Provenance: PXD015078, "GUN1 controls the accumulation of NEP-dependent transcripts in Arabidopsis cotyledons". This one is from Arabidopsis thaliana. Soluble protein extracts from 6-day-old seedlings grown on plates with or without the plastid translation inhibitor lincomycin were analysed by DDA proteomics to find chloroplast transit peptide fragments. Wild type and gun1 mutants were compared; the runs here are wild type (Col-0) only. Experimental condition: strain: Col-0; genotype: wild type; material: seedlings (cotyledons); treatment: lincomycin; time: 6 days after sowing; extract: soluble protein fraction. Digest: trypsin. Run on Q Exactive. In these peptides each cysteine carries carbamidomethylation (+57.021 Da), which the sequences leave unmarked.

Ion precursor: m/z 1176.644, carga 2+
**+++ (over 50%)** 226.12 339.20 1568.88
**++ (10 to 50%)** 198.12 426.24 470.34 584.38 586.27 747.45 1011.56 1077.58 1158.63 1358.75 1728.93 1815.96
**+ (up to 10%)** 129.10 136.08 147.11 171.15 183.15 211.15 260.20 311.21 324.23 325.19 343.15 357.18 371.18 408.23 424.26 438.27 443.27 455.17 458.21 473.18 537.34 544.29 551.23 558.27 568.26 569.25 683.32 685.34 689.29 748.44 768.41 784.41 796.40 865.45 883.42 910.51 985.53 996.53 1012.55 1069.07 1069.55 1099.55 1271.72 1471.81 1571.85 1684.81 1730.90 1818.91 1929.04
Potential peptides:
1. VVPQISCPISLFTYYNPILK - 0.99
Modifications: only the fixed ones; Chemical formula: C112H174N24O29S; Cleavages seen: 15 of 19; Measured neutral mass: 2351.273 Da
Marked peaks: {"y1": 147.11, "y2": 260.20, "y4": 470.34, "y5": 584.38, "y6": 747.45, "y7": 910.51, "y8": 1011.56, "y9": 1158.63, "y10": 1271.72, "y11": 1358.75, "y13": 1568.88, "y14": 1728.93, "y15": 1815.96, "y16": 1929.04, "y18^2+": 1077.58, "b4": 424.26, "b5": 537.34, "b7": 784.41, "y1-18": 129.10, "y18-17^2+": 1069.07, "a2": 171.15, "int(PI-28)": 183.15, "int(PQ-28)": 198.12, "int(PI)": 211.15, "int(PQ)": 226.12, "int(PIL)": 324.23, "int(PQI)": 339.20, "int(CPI)": 371.18, "int(PQIS)": 426.24, "int(VPQI)": 438.27, "int(ISCP)": 458.21, "int(PQISC)": 586.27, "int(PQISCP)": 683.32, "immonium Y": 136.08}